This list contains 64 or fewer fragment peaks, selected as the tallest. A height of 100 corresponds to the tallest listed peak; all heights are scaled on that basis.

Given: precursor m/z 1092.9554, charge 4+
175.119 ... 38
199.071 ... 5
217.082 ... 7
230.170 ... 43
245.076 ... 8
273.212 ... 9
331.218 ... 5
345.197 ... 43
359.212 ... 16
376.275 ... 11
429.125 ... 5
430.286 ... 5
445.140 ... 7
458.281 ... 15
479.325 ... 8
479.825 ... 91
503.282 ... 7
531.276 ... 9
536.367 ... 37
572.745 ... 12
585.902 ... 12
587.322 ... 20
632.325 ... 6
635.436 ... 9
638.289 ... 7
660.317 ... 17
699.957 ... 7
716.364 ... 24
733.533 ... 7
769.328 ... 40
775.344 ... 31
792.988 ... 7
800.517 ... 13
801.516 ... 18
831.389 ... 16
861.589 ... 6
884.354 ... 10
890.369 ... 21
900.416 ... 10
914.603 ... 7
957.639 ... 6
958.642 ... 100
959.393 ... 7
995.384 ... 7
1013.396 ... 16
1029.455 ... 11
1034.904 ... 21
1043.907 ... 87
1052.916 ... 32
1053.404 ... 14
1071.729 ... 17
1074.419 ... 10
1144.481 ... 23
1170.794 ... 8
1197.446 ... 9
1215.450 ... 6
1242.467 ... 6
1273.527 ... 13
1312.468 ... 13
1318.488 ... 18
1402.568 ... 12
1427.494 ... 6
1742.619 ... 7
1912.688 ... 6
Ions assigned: 376.275: y1 +K[TMT6plex], 733.533: y2 +K[TMT6plex], 861.589: y3 +Q, 958.642: y4 +P, 479.825: y4++, 1071.729: y5 +I, 536.367: y5++, 1170.794: y6 +V, 585.902: y6++, 635.436: y7++ +V, 699.957: y8++ +E, 792.988: y10++ +GE, 359.212: b1 +[TMT6plex]-E, 458.281: b2 +V, 587.322: b3 +E, 716.364: b4 +E, 831.389: b5 +D, 1242.467: b8 +S[Phospho]ED, 900.416: b6-H3PO4, 1029.455: b7-H3PO4, 1144.481: b8-H3PO4, 1273.527: b9-H3PO4, 1402.568: b10-H3PO4, 331.218: a1, 430.286: a2, 217.082: int. ED-CO, 245.076: int. ED, 230.170: cleaved tag
Peptide call: [TMT6plex]-EVEEDS[Phospho]EDEEMS[Phospho]EDEEDDS[Phospho]SGEEVVIPQK[TMT6plex]K[TMT6plex] (less likely) or [TMT6plex]-EVEEDS[Phospho]EDEEMS[Phospho]EDEEDDSS[Phospho]GEEVVIPQK[TMT6plex]K[TMT6plex] (less likely) or [TMT6plex]-EVEEDS[Phospho]EDEEMSEDEEDDS[Phospho]S[Phospho]GEEVVIPQK[TMT6plex]K[TMT6plex] (less likely)
The site of the modification is ambiguous.
Protein: Nucleolin (NCL, P19338)
Organism: Homo sapiens

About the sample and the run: Origin (species): Homo sapiens. Recorded for this sample: material: biliary tract cancer cells; strain: KKU-055; time: 30 min; extract: Fe(III)-IMAC phosphopeptide enrichment. Proteolysis: trypsin. The measurements were made on Q Exactive.